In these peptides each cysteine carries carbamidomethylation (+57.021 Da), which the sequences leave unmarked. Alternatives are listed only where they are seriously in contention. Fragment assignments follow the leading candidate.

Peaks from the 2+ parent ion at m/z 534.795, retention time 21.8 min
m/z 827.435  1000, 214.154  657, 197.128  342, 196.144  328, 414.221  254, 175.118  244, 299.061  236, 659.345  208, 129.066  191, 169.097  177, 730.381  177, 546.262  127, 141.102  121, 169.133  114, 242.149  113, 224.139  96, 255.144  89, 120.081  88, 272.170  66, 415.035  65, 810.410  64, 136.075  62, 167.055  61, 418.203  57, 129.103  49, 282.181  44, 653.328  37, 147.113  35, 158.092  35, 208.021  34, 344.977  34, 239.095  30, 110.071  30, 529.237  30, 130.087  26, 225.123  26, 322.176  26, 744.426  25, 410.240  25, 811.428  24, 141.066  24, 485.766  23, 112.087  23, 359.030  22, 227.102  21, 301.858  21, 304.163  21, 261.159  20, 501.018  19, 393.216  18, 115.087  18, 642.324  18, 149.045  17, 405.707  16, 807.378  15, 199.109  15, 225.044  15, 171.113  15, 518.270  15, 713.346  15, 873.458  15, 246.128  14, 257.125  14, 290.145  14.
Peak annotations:
  175.118 y1+
  290.145 y2+
  418.203 y3+
  546.262 y4+
  659.345 y5+
  730.381 y6+
  827.435 y7+
  414.221 y7++
  242.149 b2+
  410.240 b4+
  158.092 y1-NH3+
  529.237 y4-NH3+
  642.324 y5-NH3+
  810.410 y7-NH3+
  405.707 y7-NH3++
  224.139 b2-H2O+
  225.123 b2-NH3+
  322.176 b3-NH3+
  393.216 b4-NH3+
  214.154 a2+
  141.102 internal-PA-CO
  169.097 internal-PA
  257.125 internal-QQ
  282.181 internal-IPA
  653.328 internal-PALQQD
  112.087 immonium R-NH3
Leading candidate: QIPALQQDR 0.99
Chemical formula: C45H77N15O15
Theoretical neutral mass: 1067.5724 Da
Cleavages seen: 7 of 8
Order not shown by the fragments: Q1-I2

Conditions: Protein digestion was performed with trypsin. The mass spectrometer used was Q Exactive, with HCD as the fragmentation method.